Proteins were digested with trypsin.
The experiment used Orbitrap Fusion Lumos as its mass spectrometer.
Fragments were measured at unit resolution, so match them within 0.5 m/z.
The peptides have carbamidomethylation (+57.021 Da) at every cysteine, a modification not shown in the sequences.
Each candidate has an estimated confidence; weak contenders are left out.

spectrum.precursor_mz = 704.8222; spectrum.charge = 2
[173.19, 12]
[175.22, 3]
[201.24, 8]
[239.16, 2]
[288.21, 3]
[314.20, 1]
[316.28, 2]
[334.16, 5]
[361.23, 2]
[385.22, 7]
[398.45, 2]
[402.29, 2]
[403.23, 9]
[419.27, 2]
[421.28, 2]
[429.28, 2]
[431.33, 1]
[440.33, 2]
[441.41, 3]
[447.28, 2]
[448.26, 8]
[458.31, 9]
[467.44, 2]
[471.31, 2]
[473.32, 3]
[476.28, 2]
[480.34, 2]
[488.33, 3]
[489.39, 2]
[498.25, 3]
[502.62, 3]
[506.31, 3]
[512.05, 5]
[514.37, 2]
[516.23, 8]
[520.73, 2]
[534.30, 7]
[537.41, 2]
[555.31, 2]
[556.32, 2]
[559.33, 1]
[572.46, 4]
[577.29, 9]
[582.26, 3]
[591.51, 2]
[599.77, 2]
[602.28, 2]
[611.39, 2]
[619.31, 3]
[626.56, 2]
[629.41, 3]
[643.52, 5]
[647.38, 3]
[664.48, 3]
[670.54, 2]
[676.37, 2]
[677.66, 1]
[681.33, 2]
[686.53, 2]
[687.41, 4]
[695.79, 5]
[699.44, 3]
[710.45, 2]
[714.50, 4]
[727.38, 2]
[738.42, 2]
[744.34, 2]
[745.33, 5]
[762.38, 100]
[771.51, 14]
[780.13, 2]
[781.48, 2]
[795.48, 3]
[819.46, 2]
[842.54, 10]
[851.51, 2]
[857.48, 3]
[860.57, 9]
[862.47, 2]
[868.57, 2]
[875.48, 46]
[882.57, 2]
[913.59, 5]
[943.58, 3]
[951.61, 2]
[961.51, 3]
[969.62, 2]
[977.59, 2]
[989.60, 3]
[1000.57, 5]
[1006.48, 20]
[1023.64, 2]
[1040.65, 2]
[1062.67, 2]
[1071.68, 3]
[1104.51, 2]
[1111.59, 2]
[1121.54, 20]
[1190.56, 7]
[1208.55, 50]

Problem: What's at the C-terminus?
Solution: R (arginine).

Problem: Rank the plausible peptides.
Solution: SLSDMIGQESGER, probability 0.99

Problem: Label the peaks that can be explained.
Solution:
- a2, 173.19
- y1, 175.22
- b2, 201.24
- b3, 288.21
- y3, 361.23
- b4-H2O, 385.22
- b4, 403.23
- y4, 448.26
- a5, 506.31
- b5-H2O, 516.23
- b5, 534.30
- y5, 577.29
- a6, 619.31
- b6-H2O, 629.41
- b6, 647.38
- y7-NH3, 745.33
- y7, 762.38
- y8-H2O, 857.48
- y8, 875.48
- b9, 961.51
- y9, 1006.48
- y10-NH3, 1104.51
- y10, 1121.54
- y11-H2O, 1190.56
- y11, 1208.55